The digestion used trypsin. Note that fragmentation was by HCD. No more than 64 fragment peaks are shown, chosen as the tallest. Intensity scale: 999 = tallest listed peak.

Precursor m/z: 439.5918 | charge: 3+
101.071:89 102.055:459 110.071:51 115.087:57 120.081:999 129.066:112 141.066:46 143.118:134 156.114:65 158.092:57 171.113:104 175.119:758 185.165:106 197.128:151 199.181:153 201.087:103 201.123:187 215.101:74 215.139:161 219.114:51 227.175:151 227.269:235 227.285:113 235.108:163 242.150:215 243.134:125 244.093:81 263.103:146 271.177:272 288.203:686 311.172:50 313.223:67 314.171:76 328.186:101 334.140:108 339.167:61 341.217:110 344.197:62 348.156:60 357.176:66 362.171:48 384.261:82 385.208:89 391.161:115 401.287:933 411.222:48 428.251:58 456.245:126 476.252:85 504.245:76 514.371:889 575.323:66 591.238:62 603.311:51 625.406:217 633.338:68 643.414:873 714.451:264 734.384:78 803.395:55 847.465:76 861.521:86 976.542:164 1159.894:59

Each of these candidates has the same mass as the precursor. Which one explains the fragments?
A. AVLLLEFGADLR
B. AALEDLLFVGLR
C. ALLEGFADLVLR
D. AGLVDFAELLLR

D. Matched fragment ions of the b and y series: 3 for A, 3 for B, 2 for C and 14 for D.

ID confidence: very high
Annotated peaks:
101.071	a2
102.055	imm(E)
120.081	imm(F)
129.066	b2
143.118	internal GL-CO
158.092	y1-NH3
171.113	internal GL
175.119	y1
199.181	internal LL-CO
201.087	internal AE
215.101	internal VD
215.139	internal EL-CO
219.114	internal FA
227.175	internal LL
235.108	internal DF-CO
242.150	b3
243.134	internal EL
263.103	internal DF
271.177	y2-NH3
288.203	y2
313.223	a4
314.171	internal AEL
328.186	internal LVD
334.140	internal DFA
341.217	b4
348.156	internal FAE
362.171	internal VDF
384.261	y3-NH3
385.208	internal GLVD
401.287	y3
428.251	a5
456.245	b5
514.371	y4
575.323	a6
603.311	b6
625.406	y5-H2O
643.414	y5
714.451	y6
803.395	b8
861.521	y7
976.542	y8